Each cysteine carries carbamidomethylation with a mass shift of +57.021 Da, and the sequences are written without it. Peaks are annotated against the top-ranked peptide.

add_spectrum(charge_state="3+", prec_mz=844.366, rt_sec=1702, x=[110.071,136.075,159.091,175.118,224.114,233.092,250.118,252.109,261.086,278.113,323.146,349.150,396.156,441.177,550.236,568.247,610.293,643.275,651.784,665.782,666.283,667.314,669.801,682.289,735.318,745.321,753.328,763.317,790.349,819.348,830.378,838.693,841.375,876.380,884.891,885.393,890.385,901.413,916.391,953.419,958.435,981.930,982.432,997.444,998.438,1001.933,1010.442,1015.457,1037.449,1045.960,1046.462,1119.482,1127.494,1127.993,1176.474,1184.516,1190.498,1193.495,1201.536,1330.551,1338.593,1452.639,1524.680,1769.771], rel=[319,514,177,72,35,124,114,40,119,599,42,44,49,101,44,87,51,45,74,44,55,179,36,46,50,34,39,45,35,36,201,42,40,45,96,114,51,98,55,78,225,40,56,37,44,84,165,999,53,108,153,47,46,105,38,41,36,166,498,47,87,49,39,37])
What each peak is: 175.118 -> y1; 610.293 -> y6; 667.314 -> y7; 830.378 -> y8; 901.413 -> y9; 958.435 -> y10; 1015.457 -> y11; 1201.536 -> y12; 1338.593 -> y13; 669.801 -> y13(2+); 1452.639 -> y14; 841.375 -> y17(2+); 884.891 -> y18(2+); 953.419 -> y19(2+); 981.930 -> y20(2+); 1010.442 -> y21(2+); 1045.960 -> y22(2+); 1127.494 -> y23(2+); 1184.516 -> y24(2+); 278.113 -> b2; 441.177 -> b3; 763.317 -> b7; 1193.495 -> b12; 1330.551 -> b13; 665.782 -> b13(2+); 997.444 -> y11-H2O; 998.438 -> y11-NH3; 876.380 -> y18-NH3(2+); 1001.933 -> y21-NH3(2+); 1037.449 -> y22-NH3(2+); 261.086 -> b2-NH3; 1176.474 -> b12-NH3; 250.118 -> a2; 735.318 -> a7; 838.693 -> prec-NH3(3+); 224.114 -> internal NH-CO; 252.109 -> internal NH; 323.146 -> internal ANH; 349.150 -> internal NYA; 110.071 -> H immonium; 136.075 -> Y immonium; 159.091 -> W immonium; 666.283 -> b13(2+) 13C; 885.393 -> y18(2+) 13C; 982.432 -> y20(2+) 13C; 1046.462 -> y22(2+) 13C; 1127.993 -> y23(2+) 13C
Best candidate: YNYAGGHSGTANHWGGAYGGSFGSR - 99%
PTMs: none; Matched intensity: 88%; Backbone bonds with an ion: 18 of 24; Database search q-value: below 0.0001

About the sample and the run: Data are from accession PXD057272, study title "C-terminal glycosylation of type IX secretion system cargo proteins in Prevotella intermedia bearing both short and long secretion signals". Sampled organism(s): Prevotella intermedia ATCC 25611 = DSM 20706. The protein sample was treated with trypsin for digestion. Instrument | Orbitrap Fusion Lumos.